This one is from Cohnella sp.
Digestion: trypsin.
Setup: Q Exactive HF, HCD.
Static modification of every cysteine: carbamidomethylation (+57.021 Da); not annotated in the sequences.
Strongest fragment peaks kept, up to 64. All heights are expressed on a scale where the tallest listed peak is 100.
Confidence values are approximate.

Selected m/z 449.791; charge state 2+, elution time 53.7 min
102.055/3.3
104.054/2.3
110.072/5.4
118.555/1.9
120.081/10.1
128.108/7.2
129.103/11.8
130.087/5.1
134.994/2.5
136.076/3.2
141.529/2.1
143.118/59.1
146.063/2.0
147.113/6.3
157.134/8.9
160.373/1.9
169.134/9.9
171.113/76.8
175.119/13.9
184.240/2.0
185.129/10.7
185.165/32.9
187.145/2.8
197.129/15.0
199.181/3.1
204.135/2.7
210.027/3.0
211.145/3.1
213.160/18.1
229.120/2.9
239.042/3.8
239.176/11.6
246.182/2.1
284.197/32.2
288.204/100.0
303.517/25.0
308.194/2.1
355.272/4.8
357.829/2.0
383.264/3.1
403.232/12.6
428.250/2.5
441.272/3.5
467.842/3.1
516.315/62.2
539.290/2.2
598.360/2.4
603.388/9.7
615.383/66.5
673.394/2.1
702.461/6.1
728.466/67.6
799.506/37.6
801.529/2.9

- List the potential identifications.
  VALVIDLR
Match probability: 99%

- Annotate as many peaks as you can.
  175.12 [y1] | 288.20 [y2] | 403.23 [y3] | 516.32 [y4] | 615.38 [y5] | 308.19 [y5++] | 728.47 [y6] | 799.51 [y7] | 171.11 [b2] | 284.20 [b3] | 383.26 [b4] | 598.36 [y5-NH3] | 143.12 [a2] | 355.27 [a4] | 441.27 [precursor-NH3++] | 157.13 [int. AL-CO] | 185.13 [int. AL] | 185.17 [int. LV-CO] | 213.16 [int. LV] | 229.12 [int. ID]

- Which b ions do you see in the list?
  b2, b3 and b4.

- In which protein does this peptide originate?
  UPF0042 nucleotide-binding protein (DFP98_13662, A0A3D9I6X1, Cohnella phaseoli), residues 61 to 68; number of other genes with the same peptide: 1.